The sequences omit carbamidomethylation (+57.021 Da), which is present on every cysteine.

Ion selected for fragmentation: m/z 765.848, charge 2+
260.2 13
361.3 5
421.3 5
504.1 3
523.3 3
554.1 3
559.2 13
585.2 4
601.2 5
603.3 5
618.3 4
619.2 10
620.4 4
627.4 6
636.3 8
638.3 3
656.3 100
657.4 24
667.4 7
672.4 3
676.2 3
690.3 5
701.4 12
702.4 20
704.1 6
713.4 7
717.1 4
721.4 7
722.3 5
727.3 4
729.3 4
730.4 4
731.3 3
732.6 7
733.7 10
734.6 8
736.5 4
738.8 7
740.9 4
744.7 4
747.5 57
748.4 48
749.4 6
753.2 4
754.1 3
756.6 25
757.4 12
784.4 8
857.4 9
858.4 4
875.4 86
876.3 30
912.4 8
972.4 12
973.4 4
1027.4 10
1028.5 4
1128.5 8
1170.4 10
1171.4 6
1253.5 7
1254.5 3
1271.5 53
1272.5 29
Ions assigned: 260.2 y3, 361.3 y4, 559.2 y6, 656.3 y7, 784.4 y8, 912.4 y9, 1027.4 y10, 1128.5 y11, 504.1 b5, 619.2 b6, 875.4 b8, 972.4 b9, 1170.4 b11, 1271.5 b12, 636.3 b12 2+, 638.3 y7-H2O, 601.2 b6-H2O, 729.3 b7-H2O, 857.4 b8-H2O, 1253.5 b12-H2O, 756.6 precursor-H2O 2+, 620.4 b6 M+1, 657.4 y7 M+1, 876.3 b8 M+1, 973.4 b9 M+1, 1028.5 y10 M+1, 1171.4 b11 M+1, 1272.5 b12 M+1
Peptide matches:
#1 SGEETDKQPPTTPGS 0.99
Molecular formula: C62H99N17O28
Calculated monoisotopic mass: 1529.6845 Da
Intensity explained: 62%
Bond coverage: 8 of 14
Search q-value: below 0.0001
Measured neutral mass: 1529.681 Da
Stretches of unproven order: S1-E4, P10-T11, P13-S15

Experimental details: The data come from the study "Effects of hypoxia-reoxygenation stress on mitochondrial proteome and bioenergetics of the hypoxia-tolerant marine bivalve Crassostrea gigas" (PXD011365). This one is from Magallana gigas. The sample: material: gill mitochondria; extract: phosphoprotein-enriched mitochondrial proteins. The proteins were cleaved with trypsin. Expect fragment mass errors of up to 0.5 m/z.